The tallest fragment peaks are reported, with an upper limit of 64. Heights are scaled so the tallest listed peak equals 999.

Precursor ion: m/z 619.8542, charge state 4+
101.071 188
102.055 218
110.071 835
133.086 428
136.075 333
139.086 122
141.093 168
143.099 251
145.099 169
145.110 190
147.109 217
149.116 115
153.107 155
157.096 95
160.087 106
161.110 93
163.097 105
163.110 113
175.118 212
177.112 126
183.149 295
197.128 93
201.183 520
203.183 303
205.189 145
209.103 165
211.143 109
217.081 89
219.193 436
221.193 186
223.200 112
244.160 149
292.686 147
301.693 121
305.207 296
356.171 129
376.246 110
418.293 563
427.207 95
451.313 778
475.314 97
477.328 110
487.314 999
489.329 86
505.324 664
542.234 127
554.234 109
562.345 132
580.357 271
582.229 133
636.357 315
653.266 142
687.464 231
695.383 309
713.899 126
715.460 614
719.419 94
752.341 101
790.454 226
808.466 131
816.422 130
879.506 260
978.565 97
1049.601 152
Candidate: (+304.21)-LSPIIQN(+0.98)AFHAVAIDEK(+304.21) via the M+1 peak
Estimated confidence: 0.75
Lower-ranked matches: (+304.21)-LSPIIQ(+0.98)NAFHAVAIDEK(+304.21) via the M+1 peak [0.10]
Taxon: Microcystis aeruginosa
Precursor neutral mass: 2475.388 Da (M+1 peak)
Annotation (first sequence): 487.314: b2-H2O | 110.071: H immonium | 451.313: y1 | 505.324: b2 | 715.460: b4 | 418.293: b1 | 695.383: y3 | 183.149: internal PI-CO | 580.357: y2 | 879.506: y5 | 687.464: a4 | 790.454: y4-H2O | 102.055: E immonium | 101.071: Q immonium | 209.103: internal HA | 1049.601: y7 | 562.345: y2-H2O | 808.466: y4 | 356.171: internal AFH | 713.899: b10 2+ | 477.328: a2 | 211.143: internal PI | 978.565: y6 | 427.207: internal AFHA

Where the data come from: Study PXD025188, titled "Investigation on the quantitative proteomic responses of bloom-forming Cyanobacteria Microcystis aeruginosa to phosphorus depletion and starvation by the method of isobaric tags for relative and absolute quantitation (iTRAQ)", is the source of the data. The sample derives from Microcystis aeruginosa. Experimental condition: strain: FACHB-905; material: cells; medium: BG-11 with varied phosphorus; time: 7 days; mixed conditions: phosphorus 5.4 mg/L (2 replicates), 0.054 mg/L (3 replicates), 0 mg/L (3 replicates); fraction: SCX fraction 10. The proteins underwent trypsin digestion. Fragment spectra were generated by HCD and measured on Q Exactive HF.